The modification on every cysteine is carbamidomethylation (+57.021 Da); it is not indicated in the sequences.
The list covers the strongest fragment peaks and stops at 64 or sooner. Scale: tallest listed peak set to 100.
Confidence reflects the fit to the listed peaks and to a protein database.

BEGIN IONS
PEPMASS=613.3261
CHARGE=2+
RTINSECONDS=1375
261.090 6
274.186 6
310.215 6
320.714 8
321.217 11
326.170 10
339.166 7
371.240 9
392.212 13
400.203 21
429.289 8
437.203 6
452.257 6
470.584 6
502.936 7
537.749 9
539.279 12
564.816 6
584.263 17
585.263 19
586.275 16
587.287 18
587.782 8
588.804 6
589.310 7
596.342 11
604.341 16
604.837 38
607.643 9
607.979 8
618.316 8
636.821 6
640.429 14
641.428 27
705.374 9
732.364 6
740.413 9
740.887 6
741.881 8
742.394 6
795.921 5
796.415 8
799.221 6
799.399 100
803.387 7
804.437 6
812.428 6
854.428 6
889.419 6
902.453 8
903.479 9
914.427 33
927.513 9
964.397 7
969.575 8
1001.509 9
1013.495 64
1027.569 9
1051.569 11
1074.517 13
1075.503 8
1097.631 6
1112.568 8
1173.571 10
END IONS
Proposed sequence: LVVDPYFSGTK (confidence 99%)
Precursor error: -1.1 ppm
Intensity explained: 32%
Protein match: Glycerol kinase (glpK, Q1CXI5)
Residues: 131-141
Organism: Myxococcus xanthus
Stretches of unproven order: P5-Y6, S8-K11
Explained peaks:
799.399 y7
1013.495 y9
914.427 y8
400.203 y7(2+)
392.212 y4
539.279 y5
1112.568 y10

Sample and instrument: Enzyme used for proteolysis: trypsin. Instrument: Orbitrap Exploris 480, HCD.